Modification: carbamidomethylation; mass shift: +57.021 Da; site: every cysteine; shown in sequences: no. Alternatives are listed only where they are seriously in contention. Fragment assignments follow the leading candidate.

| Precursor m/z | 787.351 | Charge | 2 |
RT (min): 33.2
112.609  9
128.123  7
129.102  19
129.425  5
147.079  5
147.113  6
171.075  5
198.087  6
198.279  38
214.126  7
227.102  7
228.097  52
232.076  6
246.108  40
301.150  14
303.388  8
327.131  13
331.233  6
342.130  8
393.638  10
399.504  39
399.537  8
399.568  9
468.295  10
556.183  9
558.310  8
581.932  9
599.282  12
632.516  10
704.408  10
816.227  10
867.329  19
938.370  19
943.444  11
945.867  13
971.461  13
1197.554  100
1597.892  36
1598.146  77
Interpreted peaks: 129.10: y1-H2O; 147.11: y1; 171.08: b2-H2O; 228.10: b3-H2O; 246.11: b3; 331.23: y3; 342.13: internal-PED; 468.30: y4; 599.28: y10++; 971.46: y8; 1197.55: y10
Best match: STGMPEDMQEHAIK, 90%
Modified residues: none
Chemical formula: C64H104N18O24S2
Backbone bonds with an ion: 6 of 13
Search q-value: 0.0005
Source protein: Dynein light chain (c3412_g1_i1, A0A146MGF5)
Position in protein: 10-23

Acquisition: This one is from Schistosoma mansoni. Experimental condition: material: esophageal fragment of adult worm; time: adult, 45 days after mouse infection. The digestion used trypsin. The experiment used Q Exactive HF as its mass spectrometer.